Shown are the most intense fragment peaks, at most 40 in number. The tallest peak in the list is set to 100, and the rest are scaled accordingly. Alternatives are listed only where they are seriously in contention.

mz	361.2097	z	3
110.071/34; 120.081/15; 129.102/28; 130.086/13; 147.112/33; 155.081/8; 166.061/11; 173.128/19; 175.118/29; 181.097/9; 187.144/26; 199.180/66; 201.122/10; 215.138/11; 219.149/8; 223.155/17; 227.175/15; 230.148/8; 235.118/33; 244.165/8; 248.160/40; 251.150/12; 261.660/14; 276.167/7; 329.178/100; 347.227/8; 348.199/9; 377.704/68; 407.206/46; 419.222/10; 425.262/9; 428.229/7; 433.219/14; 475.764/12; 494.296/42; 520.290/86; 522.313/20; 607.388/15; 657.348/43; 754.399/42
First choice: ILTPHIMTR - 99%
Molecular formula: C48H84N14O12S | Monoisotopic mass: 1080.6114 Da | Cleavages seen: 7 of 8 | Protein: Multifunctional protein CAD (CAD, P27708) | Species: Homo sapiens | Measured neutral mass: 1080.607 Da | Order taken from the database: none
Ions assigned: 110.07 is immonium H, 175.12 is y1, 187.14 is int LT-CO, 199.18 is a2, 215.14 is int LT, 223.16 is int HI-CO, 227.18 is b2, 235.12 is int PH, 251.15 is int HI, 276.17 is y2, 329.18 is y5^2+, 348.20 is int PHI, 377.70 is y6^2+, 407.21 is y3, 419.22 is y7-H2O^2+, 428.23 is y7^2+, 475.76 is y8-H2O^2+, 520.29 is y4, 657.35 is y5, 754.40 is y6

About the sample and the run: Sample: Homo sapiens. Peptides were fragmented with HCD.